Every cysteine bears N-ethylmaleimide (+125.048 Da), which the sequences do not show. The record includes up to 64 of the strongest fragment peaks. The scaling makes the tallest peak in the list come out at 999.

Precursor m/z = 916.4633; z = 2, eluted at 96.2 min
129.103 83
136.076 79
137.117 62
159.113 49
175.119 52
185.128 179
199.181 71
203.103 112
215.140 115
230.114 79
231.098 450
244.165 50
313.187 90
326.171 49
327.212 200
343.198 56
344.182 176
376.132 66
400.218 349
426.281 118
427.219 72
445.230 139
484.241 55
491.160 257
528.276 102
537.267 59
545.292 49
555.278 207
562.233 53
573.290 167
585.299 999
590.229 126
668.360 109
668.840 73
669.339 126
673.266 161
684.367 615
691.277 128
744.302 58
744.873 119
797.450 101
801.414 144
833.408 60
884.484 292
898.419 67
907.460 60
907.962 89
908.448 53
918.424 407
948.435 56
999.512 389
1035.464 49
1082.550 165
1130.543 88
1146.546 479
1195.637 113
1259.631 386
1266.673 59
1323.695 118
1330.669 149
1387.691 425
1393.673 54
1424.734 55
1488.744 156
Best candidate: TELTGALM(+15.99)DSIVGQSQR(+10.01)
ID confidence: 99%
Runners-up: -
PTMs: oxidation on M8 and a heavy SILAC label on R17; Elemental formula: C68[13C]6H128N18[15N]4O29S; Error: +5.4 ppm; Bonds covered: 15 of 16
Peaks accounted for:
129.103 83 unassigned
136.076 79 unassigned
137.117 62 unassigned
159.113 49 unassigned
175.119 52 unassigned
185.128 179 y1
199.181 71 unassigned
203.103 112 a2
215.140 115 internal-LT
230.114 79 internal-TGA
231.098 450 b2
244.165 50 unassigned
313.187 90 y2
326.171 49 b3-H2O
327.212 200 unassigned
343.198 56 internal-LTGA
344.182 176 b3
376.132 66 unassigned
400.218 349 y3
426.281 118 unassigned
427.219 72 b4-H2O
445.230 139 b4
484.241 55 b5-H2O
491.160 257 unassigned
528.276 102 y4
537.267 59 unassigned
545.292 49 a6
555.278 207 b6-H2O
562.233 53 unassigned
573.290 167 b6
585.299 999 y5
590.229 126 unassigned
668.360 109 b7-H2O
668.840 73 unassigned
669.339 126 unassigned
673.266 161 unassigned
684.367 615 y6
691.277 128 unassigned
744.302 58 unassigned
744.873 119 y14 2+
797.450 101 y7
801.414 144 y15 2+
833.408 60 b8
884.484 292 y8
898.419 67 unassigned
907.460 60 p-H2O 2+
907.962 89 p-H2O 2+ isotope
908.448 53 unassigned
918.424 407 unassigned
948.435 56 b9
999.512 389 y9
1035.464 49 b10
1082.550 165 y10-CH4SO
1130.543 88 b11-H2O
1146.546 479 y10
1195.637 113 y11-CH4SO
1259.631 386 y11
1266.673 59 y12-CH4SO
1323.695 118 y13-CH4SO
1330.669 149 y12
1387.691 425 y13
1393.673 54 unassigned
1424.734 55 y14-CH4SO
1488.744 156 y14

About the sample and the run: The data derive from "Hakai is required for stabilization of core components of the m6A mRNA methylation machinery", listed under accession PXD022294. Sample origin: Drosophila melanogaster. The sample: strain: S2R+; material: cells; silac mix: Hakai knockdown (heavy) vs lacZ control knockdown (light), forward. Digestion protease: trypsin. The measurements used Q Exactive Plus as the mass spectrometer and HCD for fragmentation.